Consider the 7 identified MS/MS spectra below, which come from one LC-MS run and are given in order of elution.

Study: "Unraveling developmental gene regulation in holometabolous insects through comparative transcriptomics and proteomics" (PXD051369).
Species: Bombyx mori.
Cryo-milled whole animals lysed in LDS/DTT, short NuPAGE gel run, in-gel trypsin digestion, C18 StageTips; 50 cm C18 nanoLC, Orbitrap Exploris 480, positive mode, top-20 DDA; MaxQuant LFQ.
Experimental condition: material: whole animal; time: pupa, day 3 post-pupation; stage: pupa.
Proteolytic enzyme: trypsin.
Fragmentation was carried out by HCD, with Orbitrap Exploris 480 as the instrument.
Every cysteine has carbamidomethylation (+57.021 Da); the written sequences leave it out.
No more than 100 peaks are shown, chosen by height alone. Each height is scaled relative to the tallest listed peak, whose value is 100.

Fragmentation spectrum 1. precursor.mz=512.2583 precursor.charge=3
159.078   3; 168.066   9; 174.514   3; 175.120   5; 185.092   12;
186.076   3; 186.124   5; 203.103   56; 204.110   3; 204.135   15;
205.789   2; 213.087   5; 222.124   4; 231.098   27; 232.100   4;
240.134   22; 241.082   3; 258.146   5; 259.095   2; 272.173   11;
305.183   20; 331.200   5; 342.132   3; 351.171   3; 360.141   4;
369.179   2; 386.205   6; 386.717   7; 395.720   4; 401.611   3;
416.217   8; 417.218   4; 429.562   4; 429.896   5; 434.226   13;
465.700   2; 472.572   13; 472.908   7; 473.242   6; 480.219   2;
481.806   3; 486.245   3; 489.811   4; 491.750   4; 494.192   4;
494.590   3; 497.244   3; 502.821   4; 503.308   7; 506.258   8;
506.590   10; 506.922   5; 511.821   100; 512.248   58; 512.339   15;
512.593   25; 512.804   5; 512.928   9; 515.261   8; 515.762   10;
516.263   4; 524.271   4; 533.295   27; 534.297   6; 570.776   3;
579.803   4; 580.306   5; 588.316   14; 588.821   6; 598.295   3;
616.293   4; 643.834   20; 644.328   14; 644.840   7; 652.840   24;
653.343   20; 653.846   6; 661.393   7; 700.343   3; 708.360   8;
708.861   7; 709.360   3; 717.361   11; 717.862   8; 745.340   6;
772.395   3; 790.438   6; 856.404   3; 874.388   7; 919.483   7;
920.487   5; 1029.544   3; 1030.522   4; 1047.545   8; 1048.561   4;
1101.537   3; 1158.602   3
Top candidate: TEEKQEEKVETGK (99%)
PTMs: none
Chemical formula: C63H107N17O27
Mass error: +0.5 ppm
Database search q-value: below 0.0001
Measured neutral mass: 1533.753 Da
Stretches of unproven order: G12-K13
Annotated peaks: 204.14 (y2), 305.18 (y3), 434.23 (y4), 533.30 (y5), 661.39 (y6), 331.20 (y6 2+), 790.44 (y7), 395.72 (y7 2+), 919.48 (y8), 1047.55 (y9), 524.27 (y9 2+), 588.32 (y10 2+), 652.84 (y11 2+), 717.36 (y12 2+), 231.10 (b2), 360.14 (b3), 616.29 (b5), 745.34 (b6), 874.39 (b7), 1101.54 (b9), 186.12 (y2-H2O), 416.22 (y4-H2O), 258.15 (y5-H2O 2+), 386.72 (y7-H2O 2+), 1030.52 (y9-NH3), 515.26 (y9-H2O 2+), 515.76 (y9-NH3 2+), 1158.60 (y10-NH3), 579.80 (y10-NH3 2+), 643.83 (y11-H2O 2+), 644.33 (y11-NH3 2+), 708.36 (y12-H2O 2+), 213.09 (b2-H2O), 342.13 (b3-H2O), 203.10 (a2), 506.26 (p-H2O 3+), 506.59 (p-NH3 3+), 159.08 (int TG), 241.08 (int EE-H2O), 259.10 (int EE), 386.21 (int EKQ), 232.10 (b2 isotope), 417.22 (y4-H2O isotope), 506.92 (p-NH3 3+ isotope), 516.26 (y9-NH3 2+ isotope), 534.30 (y5 isotope), 580.31 (y10-NH3 2+ isotope), 588.82 (y10 2+ isotope), 653.34 (y11 2+ isotope), 653.85 (y11 2+ 2nd isotope), 708.86 (y12-H2O 2+ isotope), 709.36 (y12-H2O 2+ 2nd isotope), 717.86 (y12 2+ isotope), 920.49 (y8 isotope)

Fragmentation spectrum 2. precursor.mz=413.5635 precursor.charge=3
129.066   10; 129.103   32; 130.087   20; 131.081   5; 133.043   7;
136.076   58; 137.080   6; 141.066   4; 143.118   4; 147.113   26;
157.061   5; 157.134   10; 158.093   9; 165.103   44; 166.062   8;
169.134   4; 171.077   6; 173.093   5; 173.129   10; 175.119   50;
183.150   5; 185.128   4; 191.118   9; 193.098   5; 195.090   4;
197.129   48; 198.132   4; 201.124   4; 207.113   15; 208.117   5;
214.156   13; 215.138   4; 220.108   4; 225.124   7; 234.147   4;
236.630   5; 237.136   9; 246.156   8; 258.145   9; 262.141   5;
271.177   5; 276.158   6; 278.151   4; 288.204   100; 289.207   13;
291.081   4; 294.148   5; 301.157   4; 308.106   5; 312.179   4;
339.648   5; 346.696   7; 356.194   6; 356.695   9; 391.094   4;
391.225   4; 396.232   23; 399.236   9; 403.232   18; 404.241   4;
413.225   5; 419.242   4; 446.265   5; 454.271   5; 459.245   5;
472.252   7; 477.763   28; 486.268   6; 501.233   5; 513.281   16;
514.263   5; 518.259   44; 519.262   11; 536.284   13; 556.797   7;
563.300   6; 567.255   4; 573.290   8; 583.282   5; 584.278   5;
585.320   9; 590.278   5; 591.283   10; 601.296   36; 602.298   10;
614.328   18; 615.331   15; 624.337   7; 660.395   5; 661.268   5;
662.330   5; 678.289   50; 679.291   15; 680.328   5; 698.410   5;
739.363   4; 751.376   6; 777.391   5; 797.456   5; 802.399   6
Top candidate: LAEQHTIAVEK (90%)
PTMs: none
Chemical formula: C54H91N15O18
Mass error: +1.6 ppm
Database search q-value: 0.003
Measured neutral mass: 1237.669 Da
Stretches of unproven order: E3-Q4, A8-V9
Annotated peaks: 147.11 (y1), 276.16 (y2), 446.27 (y4), 660.40 (y6), 797.46 (y7), 399.24 (y7 2+), 563.30 (y10 2+), 185.13 (b2), 680.33 (b6), 129.10 (y1-H2O), 130.09 (y1-NH3), 258.15 (y2-H2O), 271.18 (y5-H2O 2+), 662.33 (b6-H2O), 157.13 (a2)

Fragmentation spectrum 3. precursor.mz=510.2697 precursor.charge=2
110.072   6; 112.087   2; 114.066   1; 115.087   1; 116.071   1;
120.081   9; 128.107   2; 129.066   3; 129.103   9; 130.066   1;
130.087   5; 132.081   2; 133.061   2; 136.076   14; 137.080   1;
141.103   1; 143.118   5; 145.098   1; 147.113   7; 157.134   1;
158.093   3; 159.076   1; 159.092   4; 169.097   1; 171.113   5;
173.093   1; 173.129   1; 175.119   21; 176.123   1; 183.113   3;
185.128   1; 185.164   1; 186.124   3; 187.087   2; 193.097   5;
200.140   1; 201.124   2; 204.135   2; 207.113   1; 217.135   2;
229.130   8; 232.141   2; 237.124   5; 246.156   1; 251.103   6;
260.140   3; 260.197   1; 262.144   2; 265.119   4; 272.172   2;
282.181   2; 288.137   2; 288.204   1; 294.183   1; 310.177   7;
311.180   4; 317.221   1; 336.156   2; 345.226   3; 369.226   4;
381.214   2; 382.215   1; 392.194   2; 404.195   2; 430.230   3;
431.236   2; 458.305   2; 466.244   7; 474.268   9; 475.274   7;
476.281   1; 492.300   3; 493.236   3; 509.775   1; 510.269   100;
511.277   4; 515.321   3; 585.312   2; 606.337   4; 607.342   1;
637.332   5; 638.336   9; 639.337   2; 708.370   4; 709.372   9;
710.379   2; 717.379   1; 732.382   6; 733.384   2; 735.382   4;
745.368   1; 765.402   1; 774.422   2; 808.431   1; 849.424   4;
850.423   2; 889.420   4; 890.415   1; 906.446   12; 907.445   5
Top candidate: LGNENFGIR (99%)
PTMs: none
Chemical formula: C44H70N14O14
Mass error: +5.1 ppm
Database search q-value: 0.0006
Measured neutral mass: 1018.525 Da
Stretches of unproven order: none
Annotated peaks: 175.12 (y1), 288.20 (y2), 345.23 (y3), 492.30 (y4), 606.34 (y5), 735.38 (y6), 849.42 (y7), 906.45 (y8), 171.11 (b2), 158.09 (y1-NH3), 889.42 (y8-NH3), 143.12 (a2), 510.27 (p 2+), 112.09 (imm R-NH3), 120.08 (imm F), 176.12 (y1 isotope), 607.34 (y5 isotope), 850.42 (y7 isotope), 907.45 (y8 isotope)

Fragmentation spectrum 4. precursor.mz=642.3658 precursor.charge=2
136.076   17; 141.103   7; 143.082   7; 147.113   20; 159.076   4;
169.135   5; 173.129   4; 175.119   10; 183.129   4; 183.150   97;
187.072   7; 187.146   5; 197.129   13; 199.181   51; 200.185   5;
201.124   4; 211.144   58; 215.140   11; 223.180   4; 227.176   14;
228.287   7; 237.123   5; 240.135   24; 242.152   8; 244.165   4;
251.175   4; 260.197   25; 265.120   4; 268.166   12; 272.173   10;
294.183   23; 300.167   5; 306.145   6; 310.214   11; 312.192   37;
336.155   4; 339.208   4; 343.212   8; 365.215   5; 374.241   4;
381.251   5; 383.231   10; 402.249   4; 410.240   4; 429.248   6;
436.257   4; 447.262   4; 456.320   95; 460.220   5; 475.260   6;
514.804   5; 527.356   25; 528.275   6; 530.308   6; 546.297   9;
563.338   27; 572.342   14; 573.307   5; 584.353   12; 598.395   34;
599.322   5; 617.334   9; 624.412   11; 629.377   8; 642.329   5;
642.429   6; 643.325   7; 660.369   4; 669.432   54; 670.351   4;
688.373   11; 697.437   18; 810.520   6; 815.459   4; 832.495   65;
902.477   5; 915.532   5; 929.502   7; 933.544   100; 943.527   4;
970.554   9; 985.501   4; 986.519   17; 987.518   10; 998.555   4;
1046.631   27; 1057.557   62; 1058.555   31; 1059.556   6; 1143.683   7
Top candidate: IIAGGGWVQLNR (90%)
PTMs: none
Chemical formula: C58H94N18O15
Mass error: +1.9 ppm
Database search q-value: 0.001
Measured neutral mass: 1282.717 Da
Stretches of unproven order: L10-N11
Annotated peaks: 175.12 (y1), 402.25 (y3), 530.31 (y4), 629.38 (y5), 815.46 (y6), 929.50 (y8), 986.52 (y9), 1057.56 (y10), 227.18 (b2), 199.18 (a2), 200.19 (a2 isotope), 987.52 (y9 isotope), 1058.56 (y10 isotope), 1059.56 (y10 2nd isotope)
Apparently also in the isolation window: GEECILQLAPR, charge 2, m/z 643.33; its peaks: 187.07 (b2), 272.17 (y2), 343.21 (y3), 584.35 (y5), 697.44 (y6), 810.52 (y7), 970.55 (y8)

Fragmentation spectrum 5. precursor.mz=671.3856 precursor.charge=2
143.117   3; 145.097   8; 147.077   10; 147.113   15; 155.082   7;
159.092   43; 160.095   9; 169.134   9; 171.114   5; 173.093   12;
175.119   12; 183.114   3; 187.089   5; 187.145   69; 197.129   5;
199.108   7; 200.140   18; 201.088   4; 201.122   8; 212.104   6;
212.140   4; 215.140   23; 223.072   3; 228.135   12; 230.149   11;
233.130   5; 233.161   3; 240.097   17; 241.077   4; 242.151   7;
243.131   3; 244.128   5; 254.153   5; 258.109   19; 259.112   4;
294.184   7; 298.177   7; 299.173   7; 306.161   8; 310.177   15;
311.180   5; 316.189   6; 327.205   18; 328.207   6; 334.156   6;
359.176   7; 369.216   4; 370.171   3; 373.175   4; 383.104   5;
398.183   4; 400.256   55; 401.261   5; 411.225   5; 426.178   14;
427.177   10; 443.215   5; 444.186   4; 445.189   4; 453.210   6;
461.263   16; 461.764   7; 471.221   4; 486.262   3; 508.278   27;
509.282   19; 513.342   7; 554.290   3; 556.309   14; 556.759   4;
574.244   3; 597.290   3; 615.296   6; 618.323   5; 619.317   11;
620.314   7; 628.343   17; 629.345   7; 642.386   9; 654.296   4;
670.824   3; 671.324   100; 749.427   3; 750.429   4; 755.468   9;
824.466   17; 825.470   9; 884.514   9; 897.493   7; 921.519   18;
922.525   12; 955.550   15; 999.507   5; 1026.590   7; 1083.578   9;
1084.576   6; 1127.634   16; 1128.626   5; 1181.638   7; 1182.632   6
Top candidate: TITAAEIEIPGVK (99%)
PTMs: none
Chemical formula: C60H104N14O20
Mass error: +1.1 ppm
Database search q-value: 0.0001
Measured neutral mass: 1340.757 Da
Stretches of unproven order: T1-I2, P10-V12
Annotated peaks: 147.11 (y1), 400.26 (y4), 513.34 (y5), 642.39 (y6), 755.47 (y7), 884.51 (y8), 955.55 (y9), 1026.59 (y10), 1127.63 (y11), 215.14 (b2), 316.19 (b3), 197.13 (b2-H2O), 298.18 (b3-H2O), 369.22 (b4-H2O), 187.15 (a2), 244.13 (int TAA), 254.15 (int PGV), 373.18 (int TAAE), 443.22 (int AEIE), 401.26 (y4 isotope)
Apparently also in the isolation window: NLMPGTNTPYPPVPENIR, charge 3, m/z 670.68; its peaks: 175.12 (y1), 228.14 (b2), 359.18 (b3), 628.34 (y5), 824.47 (y7), 921.52 (y8), 1181.64 (y10)

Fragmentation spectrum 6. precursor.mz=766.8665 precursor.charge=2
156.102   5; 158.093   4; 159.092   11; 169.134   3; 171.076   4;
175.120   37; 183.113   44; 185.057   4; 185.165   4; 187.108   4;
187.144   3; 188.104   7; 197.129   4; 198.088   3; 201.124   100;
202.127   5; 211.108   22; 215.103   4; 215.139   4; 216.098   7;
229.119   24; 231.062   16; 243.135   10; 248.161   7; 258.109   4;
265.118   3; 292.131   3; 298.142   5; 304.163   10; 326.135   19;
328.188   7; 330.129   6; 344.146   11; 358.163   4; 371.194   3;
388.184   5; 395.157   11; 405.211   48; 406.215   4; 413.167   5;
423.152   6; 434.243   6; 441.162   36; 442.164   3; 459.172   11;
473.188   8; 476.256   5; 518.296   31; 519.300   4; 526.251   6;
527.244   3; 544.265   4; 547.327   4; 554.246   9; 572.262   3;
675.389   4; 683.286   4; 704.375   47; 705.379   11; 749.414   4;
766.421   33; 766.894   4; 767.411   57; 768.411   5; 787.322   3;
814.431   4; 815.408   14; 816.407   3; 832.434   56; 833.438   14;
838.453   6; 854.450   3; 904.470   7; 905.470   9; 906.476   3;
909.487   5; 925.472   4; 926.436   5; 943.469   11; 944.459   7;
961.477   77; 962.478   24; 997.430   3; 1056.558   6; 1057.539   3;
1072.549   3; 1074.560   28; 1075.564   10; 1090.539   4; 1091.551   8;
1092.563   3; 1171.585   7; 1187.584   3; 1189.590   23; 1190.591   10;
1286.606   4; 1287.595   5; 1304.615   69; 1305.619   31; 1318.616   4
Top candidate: EVDDLEQWITER (99%)
PTMs: none
Chemical formula: C66H101N17O25
Mass error: +2.0 ppm
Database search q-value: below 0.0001
Measured neutral mass: 1531.718 Da
Stretches of unproven order: E1-V2
Annotated peaks: 175.12 (y1), 304.16 (y2), 405.21 (y3), 518.30 (y4), 704.38 (y5), 832.43 (y6), 961.48 (y7), 1074.56 (y8), 1189.59 (y9), 1304.62 (y10), 229.12 (b2), 344.15 (b3), 459.17 (b4), 572.26 (b5), 158.09 (y1-NH3), 388.18 (y3-NH3), 814.43 (y6-H2O), 815.41 (y6-NH3), 943.47 (y7-H2O), 944.46 (y7-NH3), 1056.56 (y8-H2O), 1057.54 (y8-NH3), 1171.59 (y9-H2O), 1286.61 (y10-H2O), 1287.60 (y10-NH3), 211.11 (b2-H2O), 326.14 (b3-H2O), 441.16 (b4-H2O), 554.25 (b5-H2O), 683.29 (b6-H2O), 997.43 (b8-H2O), 201.12 (a2), 544.27 (a5), 187.11 (int VD-CO), 187.14 (int IT-CO), 197.13 (int IT-H2O), 215.10 (int VD), 215.14 (int IT), 231.06 (int DD), 243.14 (int LE), 258.11 (int EQ), 330.13 (int VDD), 358.16 (int DLE), 371.19 (int LEQ), 473.19 (int DDLE), 159.09 (imm W), 202.13 (a2 isotope), 406.22 (y3 isotope), 442.16 (b4-H2O isotope), 519.30 (y4 isotope), 705.38 (y5 isotope), 816.41 (y6-NH3 isotope), 833.44 (y6 isotope), 962.48 (y7 isotope), 1075.56 (y8 isotope), 1190.59 (y9 isotope), 1305.62 (y10 isotope)
Apparently also in the isolation window: NTM(ox)DFAYQLWTK, charge 2, m/z 767.36; its peaks: 216.10 (b2), 248.16 (y2), 434.24 (y3), 547.33 (y4), 675.39 (y5), 838.45 (y6), 909.49 (y7), 1318.62 (y10)

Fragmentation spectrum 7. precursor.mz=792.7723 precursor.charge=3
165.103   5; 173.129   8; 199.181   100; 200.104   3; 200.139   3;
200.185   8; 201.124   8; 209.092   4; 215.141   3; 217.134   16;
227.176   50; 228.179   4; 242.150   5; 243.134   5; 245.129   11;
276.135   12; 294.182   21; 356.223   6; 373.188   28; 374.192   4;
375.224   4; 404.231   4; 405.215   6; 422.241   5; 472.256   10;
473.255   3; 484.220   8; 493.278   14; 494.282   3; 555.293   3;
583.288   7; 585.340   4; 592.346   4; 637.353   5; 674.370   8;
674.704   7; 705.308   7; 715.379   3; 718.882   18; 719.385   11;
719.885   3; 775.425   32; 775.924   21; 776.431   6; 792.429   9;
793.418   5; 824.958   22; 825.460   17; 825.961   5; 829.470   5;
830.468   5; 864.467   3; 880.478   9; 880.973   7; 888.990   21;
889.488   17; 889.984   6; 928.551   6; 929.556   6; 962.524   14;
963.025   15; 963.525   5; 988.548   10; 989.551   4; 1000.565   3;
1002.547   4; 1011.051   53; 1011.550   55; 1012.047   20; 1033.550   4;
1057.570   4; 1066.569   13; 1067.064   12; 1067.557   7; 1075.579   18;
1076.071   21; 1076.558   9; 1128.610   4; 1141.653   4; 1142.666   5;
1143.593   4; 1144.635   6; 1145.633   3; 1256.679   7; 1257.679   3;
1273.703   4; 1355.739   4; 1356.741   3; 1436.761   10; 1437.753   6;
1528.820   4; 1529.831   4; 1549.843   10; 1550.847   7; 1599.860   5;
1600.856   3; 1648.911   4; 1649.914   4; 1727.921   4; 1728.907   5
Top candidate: LIEPFQVLYERPGELVAQFK (99%)
PTMs: none
Chemical formula: C113H174N26O30
Mass error: +2.6 ppm
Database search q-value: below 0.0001
Measured neutral mass: 2375.295 Da
Stretches of unproven order: E10-R11, P12-L15, F19-K20
Annotated peaks: 294.18 (y2), 422.24 (y3), 493.28 (y4), 592.35 (y5), 988.55 (y9), 1273.70 (y11), 637.35 (y11 2+), 1436.76 (y12), 718.88 (y12 2+), 1549.84 (y13), 775.43 (y13 2+), 1648.91 (y14), 824.96 (y14 2+), 888.99 (y15 2+), 962.52 (y16 2+), 1011.05 (y17 2+), 674.37 (y17 3+), 1075.58 (y18 2+), 227.18 (b2), 356.22 (b3), 404.23 (y3-H2O), 405.22 (y3-NH3), 1256.68 (y11-NH3), 880.48 (y15-NH3 2+), 1002.55 (y17-NH3 2+), 1066.57 (y18-H2O 2+), 1033.55 (b18-NH3 2+), 199.18 (a2), 200.10 (int AQ), 215.14 (int IE-CO), 217.13 (int PF-CO), 243.13 (int IE), 245.13 (int PF), 276.14 (int FQ), 373.19 (int PFQ), 472.26 (int PFQV), 585.34 (int PFQVL), 200.19 (a2 isotope), 228.18 (b2 isotope), 374.19 (int PFQ isotope), 473.26 (int PFQV isotope), 494.28 (y4 isotope), 674.70 (y17 3+ isotope), 719.39 (y12 2+ isotope), 719.89 (y12 2+ 2nd isotope), 775.92 (y13 2+ isotope), 776.43 (y13 2+ 2nd isotope), 825.46 (y14 2+ isotope), 825.96 (y14 2+ 2nd isotope), 880.97 (y15-NH3 2+ isotope), 889.49 (y15 2+ isotope), 889.98 (y15 2+ 2nd isotope), 963.03 (y16 2+ isotope), 963.53 (y16 2+ 2nd isotope), 989.55 (y9 isotope), 1011.55 (y17 2+ isotope), 1012.05 (y17 2+ 2nd isotope), 1067.06 (y18-H2O 2+ isotope), 1067.56 (y18-H2O 2+ 2nd isotope), 1257.68 (y11-NH3 isotope), 1437.75 (y12 isotope), 1550.85 (y13 isotope), 1649.91 (y14 isotope)